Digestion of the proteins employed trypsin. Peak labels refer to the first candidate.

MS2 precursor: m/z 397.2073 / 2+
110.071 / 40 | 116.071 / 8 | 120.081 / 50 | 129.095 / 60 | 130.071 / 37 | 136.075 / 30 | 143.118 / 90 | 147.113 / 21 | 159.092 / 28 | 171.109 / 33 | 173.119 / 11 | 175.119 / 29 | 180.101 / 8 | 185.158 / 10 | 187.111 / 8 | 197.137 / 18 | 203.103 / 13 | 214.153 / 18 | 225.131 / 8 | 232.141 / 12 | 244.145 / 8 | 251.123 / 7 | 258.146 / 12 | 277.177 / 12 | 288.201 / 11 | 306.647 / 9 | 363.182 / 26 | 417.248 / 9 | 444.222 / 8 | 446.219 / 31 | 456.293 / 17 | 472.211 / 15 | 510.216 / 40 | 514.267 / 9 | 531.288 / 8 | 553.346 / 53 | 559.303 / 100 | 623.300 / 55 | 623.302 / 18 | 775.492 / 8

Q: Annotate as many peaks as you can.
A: 143.118 a2+ | 175.119 y1+ | 232.141 y2+ | 363.182 y3+ | 446.219 y4-CH4SO+ | 510.216 y4+ | 559.303 y5-CH4SO+ | 623.300 y5+

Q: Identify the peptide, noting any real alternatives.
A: AVLM[Oxidation]MGR
Probability correct: 95%
Alternatives: none found

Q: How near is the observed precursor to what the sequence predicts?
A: The theoretical m/z is 397.2066, which gives an error of +1.8 ppm.

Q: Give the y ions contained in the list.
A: y1, y2, y3, y4 and y5.

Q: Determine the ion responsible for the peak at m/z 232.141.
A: The peak at m/z 232.141 comes from y2+, that is, the last 2 residues (GR), charge 1+.

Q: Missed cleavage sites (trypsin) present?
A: The peptide contains none.